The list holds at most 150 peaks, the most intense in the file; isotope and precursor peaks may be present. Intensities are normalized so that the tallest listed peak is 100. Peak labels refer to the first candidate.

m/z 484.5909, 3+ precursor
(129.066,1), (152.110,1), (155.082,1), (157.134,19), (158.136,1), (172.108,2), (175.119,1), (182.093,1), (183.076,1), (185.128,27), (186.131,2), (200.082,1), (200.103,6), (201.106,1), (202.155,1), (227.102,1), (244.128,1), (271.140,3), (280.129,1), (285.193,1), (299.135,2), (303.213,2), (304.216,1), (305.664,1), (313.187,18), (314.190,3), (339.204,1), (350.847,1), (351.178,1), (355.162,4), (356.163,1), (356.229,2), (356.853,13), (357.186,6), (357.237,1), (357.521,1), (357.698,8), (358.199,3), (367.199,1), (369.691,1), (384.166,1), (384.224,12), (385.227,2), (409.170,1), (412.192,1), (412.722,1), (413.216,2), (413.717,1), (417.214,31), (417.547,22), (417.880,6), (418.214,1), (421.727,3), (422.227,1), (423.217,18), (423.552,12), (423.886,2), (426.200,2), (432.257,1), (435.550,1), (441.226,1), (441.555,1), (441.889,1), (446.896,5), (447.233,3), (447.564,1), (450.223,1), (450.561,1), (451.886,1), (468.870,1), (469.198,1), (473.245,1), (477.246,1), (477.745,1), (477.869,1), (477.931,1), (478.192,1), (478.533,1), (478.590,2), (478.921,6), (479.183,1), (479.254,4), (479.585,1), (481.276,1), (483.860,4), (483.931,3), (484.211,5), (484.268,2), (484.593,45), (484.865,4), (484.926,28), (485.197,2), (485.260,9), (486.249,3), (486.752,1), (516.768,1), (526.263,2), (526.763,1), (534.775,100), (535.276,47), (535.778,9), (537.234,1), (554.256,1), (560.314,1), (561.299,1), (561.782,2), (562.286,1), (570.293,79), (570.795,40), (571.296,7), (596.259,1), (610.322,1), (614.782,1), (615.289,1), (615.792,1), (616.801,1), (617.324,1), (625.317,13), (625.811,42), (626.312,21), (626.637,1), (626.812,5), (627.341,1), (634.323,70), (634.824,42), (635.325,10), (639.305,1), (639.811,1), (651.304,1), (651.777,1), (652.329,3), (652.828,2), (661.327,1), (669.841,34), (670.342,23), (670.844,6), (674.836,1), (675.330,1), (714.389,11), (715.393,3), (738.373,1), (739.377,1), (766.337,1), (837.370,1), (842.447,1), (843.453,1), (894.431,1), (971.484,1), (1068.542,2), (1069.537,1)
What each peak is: 175.119 y1 +R, 303.213 y2 +K, 152.110 y2²⁺, 432.257 y3 +E, 560.314 y4 +Q, 714.389 y6 +PG, 357.698 y6²⁺, 842.447 y7 +Q, 421.727 y7²⁺, 971.484 y8 +E, 486.249 y8²⁺, 1068.542 y9 +P, 534.775 y9²⁺, 570.293 y10²⁺ +A, 634.323 y11²⁺ +Q, 423.217 y11³⁺, 669.841 y12²⁺ +A, 446.896 y12³⁺, 185.128 b2 +LA, 313.187 b3 +Q, 384.224 b4 +A, 481.276 b5 +P, 610.322 b6 +E, 738.373 b7 +Q, 412.722 y7-H2O²⁺, 413.216 y7-NH3²⁺, 477.246 y8-H2O²⁺, 526.263 y9-NH3²⁺, 561.782 y10-NH3²⁺, 625.317 y11-H2O²⁺, 625.811 y11-NH3²⁺, 661.327 y12-NH3²⁺, 367.199 b4-NH3, 157.134 a2, 285.193 a3, 356.229 a4, 478.590 p-H2O³⁺, 484.593 p³⁺, 155.082 int(PG), 172.108 int(AQ-CO), 200.103 int(AQ), 227.102 int(PE), 271.140 int(AQA), 355.162 int(PEQ), 426.200 int(QAPE), 158.136 a2 M+1, 186.131 b2 M+1, 201.106 int(AQ) M+1, 304.216 y2 M+1, 314.190 b3 M+1, 356.163 int(PEQ) M+1, 358.199 y6²⁺ M+1, 385.227 b4 M+1, 413.717 y7-NH3²⁺ M+1, 422.227 y7²⁺ M+1, 423.552 y11³⁺ M+1, 423.886 y11³⁺ M+2, 447.233 y12³⁺ M+1, 447.564 y12³⁺ M+2, 477.745 y8-H2O²⁺ M+1, 484.926 p³⁺ M+1, 485.260 p³⁺ M+2, 486.752 y8²⁺ M+1, 526.763 y9-NH3²⁺ M+1, 535.276 y9²⁺ M+1, 535.778 y9²⁺ M+2, 562.286 y10-NH3²⁺ M+1, 570.795 y10²⁺ M+1, 571.296 y10²⁺ M+2, 626.312 y11-NH3²⁺ M+1, 626.812 y11-NH3²⁺ M+2, 634.824 y11²⁺ M+1, 635.325 y11²⁺ M+2, 670.342 y12²⁺ M+1, 670.844 y12²⁺ M+2, 715.393 y6 M+1, 739.377 b7 M+1, 843.453 y7 M+1, 1069.537 y9 M+1
Peptide: LAQAPEQPGQEKR, near certain, 99%
Modified residues: none | Chemical formula: C61H102N20O21 | Monoisotopic mass: 1450.7528 Da | Matched intensity: 85% | Cleavages seen: 11 of 12 | Measured neutral mass: 1450.751 Da

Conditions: Recorded for this sample: run type: standard. Fragmentation = HCD. The sample consists of synthetic peptides.